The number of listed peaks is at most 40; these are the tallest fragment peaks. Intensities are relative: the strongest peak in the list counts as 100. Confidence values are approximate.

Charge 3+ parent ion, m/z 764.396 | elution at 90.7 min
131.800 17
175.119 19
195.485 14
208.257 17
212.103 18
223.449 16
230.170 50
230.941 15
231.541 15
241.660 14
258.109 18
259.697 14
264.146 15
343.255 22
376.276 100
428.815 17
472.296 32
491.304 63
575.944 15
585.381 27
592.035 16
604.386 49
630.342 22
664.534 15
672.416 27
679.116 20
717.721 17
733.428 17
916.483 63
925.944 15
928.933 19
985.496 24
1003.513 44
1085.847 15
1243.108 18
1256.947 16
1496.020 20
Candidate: [+229.1629]-LELSEDSPNSEQELDK[+229.1629] (near certain)
Mods: a TMT 6/10/11-plex tag on the N-terminus and a TMT 6/10/11-plex tag on K16; Matched intensity: 59%; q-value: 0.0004; Stretches of unproven order: E5-D6, P8-Q12
Fragment matches:
131.800 17 ?
175.119 19 ?
195.485 14 ?
208.257 17 ?
212.103 18 internal-PN
223.449 16 ?
230.170 50 whole tag
230.941 15 ?
231.541 15 ?
241.660 14 ?
258.109 18 internal-EQ
259.697 14 ?
264.146 15 ?
343.255 22 b1
376.276 100 y1
428.815 17 ?
472.296 32 b2
491.304 63 y2
575.944 15 ?
585.381 27 b3
592.035 16 ?
604.386 49 y3
630.342 22 ?
664.534 15 ?
672.416 27 b4
679.116 20 ?
717.721 17 ?
733.428 17 y4
916.483 63 b6
925.944 15 ?
928.933 19 ?
985.496 24 b7-H2O
1003.513 44 b7
1085.847 15 ?
1243.108 18 ?
1256.947 16 ?
1496.020 20 ?

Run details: Taxon: Mus musculus. Protease for the digest: trypsin. Instrument | Orbitrap Fusion Lumos.